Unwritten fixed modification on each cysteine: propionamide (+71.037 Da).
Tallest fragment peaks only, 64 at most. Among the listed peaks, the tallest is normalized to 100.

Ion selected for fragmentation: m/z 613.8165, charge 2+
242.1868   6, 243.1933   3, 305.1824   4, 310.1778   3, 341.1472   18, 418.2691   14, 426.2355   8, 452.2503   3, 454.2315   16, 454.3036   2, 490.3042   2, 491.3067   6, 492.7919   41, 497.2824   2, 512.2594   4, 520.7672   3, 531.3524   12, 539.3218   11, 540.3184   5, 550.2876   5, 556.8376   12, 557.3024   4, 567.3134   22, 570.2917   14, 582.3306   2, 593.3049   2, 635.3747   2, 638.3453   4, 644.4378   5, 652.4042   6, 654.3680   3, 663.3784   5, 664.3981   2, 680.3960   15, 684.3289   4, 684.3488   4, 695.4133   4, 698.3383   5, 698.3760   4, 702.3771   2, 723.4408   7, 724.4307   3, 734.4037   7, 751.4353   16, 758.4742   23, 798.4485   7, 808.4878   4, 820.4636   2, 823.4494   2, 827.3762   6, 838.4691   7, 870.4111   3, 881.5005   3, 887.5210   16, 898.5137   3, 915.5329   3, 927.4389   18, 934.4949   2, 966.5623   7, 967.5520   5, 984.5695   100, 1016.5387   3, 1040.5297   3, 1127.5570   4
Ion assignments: {"310.1778": "y2", "570.2917": "y4", "684.3289": "y5", "870.4111": "y6", "927.4389": "y7", "1040.5297": "y8", "520.7672": "y8(2+)", "1127.5570": "y9", "512.2594": "y8-NH3(2+)"}
Putative IDs:
1. VSIGWNPYYK	0.90
Chemical formula: C60H83N13O15
Calculated monoisotopic mass: 1225.6132 Da
Error: +4.3 ppm
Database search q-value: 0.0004
Source protein: Riboflavin kinase (RFK, Q969G6)
Location: 63-72
Organism: Homo sapiens
Measured neutral mass: 1225.618 Da
Peptide ends: one end was not made by the enzyme

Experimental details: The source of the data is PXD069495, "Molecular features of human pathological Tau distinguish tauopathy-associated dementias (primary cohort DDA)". Organism: Homo sapiens. Experimental condition: material: cerebral cortex; clinical group: chronic traumatic encephalopathy; extract: sarkosyl-insoluble fraction. Digestion protease: trypsin. Data acquired on timsTOF Pro.